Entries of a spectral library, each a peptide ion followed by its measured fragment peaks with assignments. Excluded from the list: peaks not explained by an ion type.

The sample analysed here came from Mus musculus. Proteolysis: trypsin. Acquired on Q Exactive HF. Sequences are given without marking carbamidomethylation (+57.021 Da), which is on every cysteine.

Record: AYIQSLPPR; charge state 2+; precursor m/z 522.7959
101.071(12) immonium Q
136.076(100) immonium Y
158.092(11) y1-17
175.119(77) y1
207.113(57) a2
235.107(74) b2
340.197(22) y6-18^2
369.224(80) y3
482.308(12) y4
569.340(79) y5
679.386(9) y6-18
680.372(11) y6-17
697.399(78) y6
810.481(38) y7
Probability correct: 0.99

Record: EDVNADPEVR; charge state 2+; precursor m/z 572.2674
102.055(7) a1
175.119(19) y1
186.087(5) int(NA)
217.082(5) a2
227.066(8) b2-18
245.077(39) b2
274.187(20) y2
500.282(100) y4
615.315(11) y5
686.347(16) y6
783.362(5) y7-17
800.390(30) y7
Probability correct: 0.99

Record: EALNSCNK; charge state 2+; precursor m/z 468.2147
102.055(12) a1
129.102(30) y1-18
130.086(6) y1-17
147.113(9) y1
173.092(63) a2
183.076(26) b2-18
201.087(45) b2
202.082(8) int(NS)
228.134(11) int(LN)
248.070(8) int(SC)
261.156(19) y2
359.662(9) y6-17^2
404.159(6) y3-17
421.186(29) y3
508.218(87) y4
605.235(74) y5-17
622.260(100) y5
718.316(7) y6-17
735.348(38) y6
Probability correct: 0.99